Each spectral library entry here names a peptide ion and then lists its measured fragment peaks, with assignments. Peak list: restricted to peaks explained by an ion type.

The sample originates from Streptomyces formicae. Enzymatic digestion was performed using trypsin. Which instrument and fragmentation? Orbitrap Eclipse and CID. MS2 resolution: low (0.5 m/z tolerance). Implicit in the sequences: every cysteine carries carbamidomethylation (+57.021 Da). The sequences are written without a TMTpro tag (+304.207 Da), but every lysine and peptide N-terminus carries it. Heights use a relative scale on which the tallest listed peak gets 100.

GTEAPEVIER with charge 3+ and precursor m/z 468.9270
175.10 2 y1
304.21 2 y2
332.18 16 b4++
371.69 100 y6++
380.69 3 b5++
407.15 9 y7++
417.14 9 y3
516.33 6 y4
517.30 2 y4 isotope
551.32 4 b8++
592.34 20 b3
593.31 4 b3 isotope
663.41 51 b4
664.39 10 b4 isotope
742.45 21 y6
743.42 7 y6 isotope
Probability: 99%

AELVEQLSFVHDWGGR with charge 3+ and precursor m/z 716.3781
364.18 22 y6++
376.21 16 b1
475.24 81 y4
487.29 22 b2-H2O or y8++
505.33 19 b2
587.79 20 b8++ or y10++
590.29 35 y5
618.42 100 b3
642.32 27 y11-H2O++
652.44 29 b9-H2O++
727.34 84 y6
779.43 19 b11++
826.37 63 y7
836.90 63 b12++
846.49 49 b5
956.51 16 b6-H2O
973.39 39 y8
974.47 57 b6
1060.46 85 y9
1061.42 34 y9 isotope
1173.56 30 y10
1174.55 17 y10 isotope
Probability: 99%

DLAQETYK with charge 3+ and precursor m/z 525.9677
431.24 30 b5++
451.33 95 y1
452.29 15 y1 isotope
472.74 15 b6-H2O++
481.72 73 b6++
520.07 67 parent-H2O+++
533.35 4 b2
554.23 100 b7-H2O++
563.31 26 b7++
604.49 4 b3
614.41 47 y2
615.34 12 y2 isotope
715.45 10 y3
732.47 13 b4
861.56 6 b5
962.49 3 b6
Probability: 99%